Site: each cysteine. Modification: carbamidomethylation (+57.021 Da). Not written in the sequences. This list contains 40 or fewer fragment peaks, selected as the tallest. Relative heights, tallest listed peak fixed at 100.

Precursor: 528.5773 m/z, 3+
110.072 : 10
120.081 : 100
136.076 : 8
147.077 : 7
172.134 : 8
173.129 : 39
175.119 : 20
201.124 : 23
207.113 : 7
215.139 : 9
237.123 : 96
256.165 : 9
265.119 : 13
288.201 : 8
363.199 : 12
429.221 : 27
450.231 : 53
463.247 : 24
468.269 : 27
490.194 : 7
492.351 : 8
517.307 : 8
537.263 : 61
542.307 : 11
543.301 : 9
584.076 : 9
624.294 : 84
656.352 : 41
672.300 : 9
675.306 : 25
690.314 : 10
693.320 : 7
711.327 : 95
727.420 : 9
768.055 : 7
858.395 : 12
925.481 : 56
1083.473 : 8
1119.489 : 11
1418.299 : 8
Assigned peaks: 120.081 imm. F, 237.123 a2, 711.327 y7, 624.294 y6, 537.263 y5, 450.231 y4, 173.129 internal-SL-CO, 201.124 internal-SL, 175.119 y1, 265.119 b2, 363.199 y3, 858.395 y8, 1119.489 y11, 136.076 imm. Y, 693.320 y7-H2O
Hits:
- TYSLSSSFSSSSSTR (very high)
PTMs: none | Elemental formula: C65H102N18O28 | Calculated monoisotopic mass: 1582.7111 Da | Precursor error: -0.6 ppm | From protein: Cyclin-T1 (CCNT1, O60563) | Taxon: Homo sapiens | Observed mass: 1582.710 Da | Stretches of unproven order: T1-Y2, S3-L4, S13-T14

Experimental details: The sample analysed here came from Homo sapiens. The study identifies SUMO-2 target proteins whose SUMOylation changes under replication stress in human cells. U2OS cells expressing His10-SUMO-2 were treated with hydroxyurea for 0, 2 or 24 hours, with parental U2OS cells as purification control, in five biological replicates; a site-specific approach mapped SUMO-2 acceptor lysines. The sample: strain: U2OS; extract: His10-SUMO-2 conjugate purification (denaturing). Enzymatic digestion was performed using trypsin. How were the ions fragmented? By HCD.